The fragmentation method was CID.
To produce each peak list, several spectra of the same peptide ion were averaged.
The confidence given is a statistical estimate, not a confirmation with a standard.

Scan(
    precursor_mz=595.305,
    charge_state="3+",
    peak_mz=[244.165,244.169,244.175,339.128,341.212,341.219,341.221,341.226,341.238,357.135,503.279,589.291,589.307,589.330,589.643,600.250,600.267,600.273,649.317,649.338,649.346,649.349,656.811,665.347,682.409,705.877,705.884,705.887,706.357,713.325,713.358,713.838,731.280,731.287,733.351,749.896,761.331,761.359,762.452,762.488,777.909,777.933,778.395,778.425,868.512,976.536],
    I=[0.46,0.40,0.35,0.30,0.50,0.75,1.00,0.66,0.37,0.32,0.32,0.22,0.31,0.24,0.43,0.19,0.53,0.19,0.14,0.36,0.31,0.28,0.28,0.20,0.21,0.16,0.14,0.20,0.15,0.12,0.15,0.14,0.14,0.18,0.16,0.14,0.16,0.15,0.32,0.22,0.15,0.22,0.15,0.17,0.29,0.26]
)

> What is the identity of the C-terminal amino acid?
Residue: lysine (K).

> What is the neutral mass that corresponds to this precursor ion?
By the relation M = (m/z − 1.00728) × 3, M is 1782.893 Da.

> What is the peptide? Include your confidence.
QTGSIYEHWDILPPK (0.99)

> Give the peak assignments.
244.165  y2
341.219  y3
357.135  b4-NH3
503.279  y8²⁺
589.307  parent-H2O³⁺
589.643  parent-NH3³⁺
600.267  b10-H2O²⁺
649.338  y10²⁺
656.811  b11-H2O²⁺
682.409  y6
705.877  y11²⁺
713.358  b12-H2O²⁺
713.838  b12-NH3²⁺
761.359  b7-H2O
777.909  y13²⁺
868.512  y7

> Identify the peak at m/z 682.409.
m/z 682.409 corresponds to y6, i.e. the last 6 residues (DILPPK), charge 1+.

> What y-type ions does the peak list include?
y2, y3, y6, y7, y8, y10, y11 and y13.